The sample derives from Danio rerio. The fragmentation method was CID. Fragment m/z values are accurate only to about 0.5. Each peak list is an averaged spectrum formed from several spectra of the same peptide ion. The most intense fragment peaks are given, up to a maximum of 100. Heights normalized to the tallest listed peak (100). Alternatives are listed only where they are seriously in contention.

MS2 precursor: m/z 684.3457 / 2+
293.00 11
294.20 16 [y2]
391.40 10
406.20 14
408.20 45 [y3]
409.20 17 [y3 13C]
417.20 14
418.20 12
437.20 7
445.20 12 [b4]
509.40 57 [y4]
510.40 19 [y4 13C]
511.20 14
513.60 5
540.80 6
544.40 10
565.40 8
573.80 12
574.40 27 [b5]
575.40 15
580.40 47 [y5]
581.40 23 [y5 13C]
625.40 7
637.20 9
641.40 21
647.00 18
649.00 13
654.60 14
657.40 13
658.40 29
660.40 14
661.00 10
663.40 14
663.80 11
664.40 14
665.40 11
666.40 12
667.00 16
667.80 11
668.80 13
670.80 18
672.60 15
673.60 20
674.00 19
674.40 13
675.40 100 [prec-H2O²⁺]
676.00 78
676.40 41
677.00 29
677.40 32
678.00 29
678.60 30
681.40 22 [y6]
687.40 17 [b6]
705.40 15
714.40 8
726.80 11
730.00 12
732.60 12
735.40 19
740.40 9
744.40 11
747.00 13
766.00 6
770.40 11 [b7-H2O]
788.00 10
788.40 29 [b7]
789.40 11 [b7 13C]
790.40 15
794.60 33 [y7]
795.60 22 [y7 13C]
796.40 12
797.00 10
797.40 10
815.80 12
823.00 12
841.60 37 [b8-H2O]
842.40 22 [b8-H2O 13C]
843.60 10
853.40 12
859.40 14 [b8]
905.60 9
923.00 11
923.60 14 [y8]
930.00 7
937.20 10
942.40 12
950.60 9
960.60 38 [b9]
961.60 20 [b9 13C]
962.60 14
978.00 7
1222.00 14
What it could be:
* Q(pyro)GLYELTATNFK: almost certain, 99%
Modifications: cyclisation to pyroglutamate on Q1 | Theoretical neutral mass: 1366.6769 Da | Cleavages seen: 7 of 11 | Stretches of unproven order: Q1-Y4, F11-K12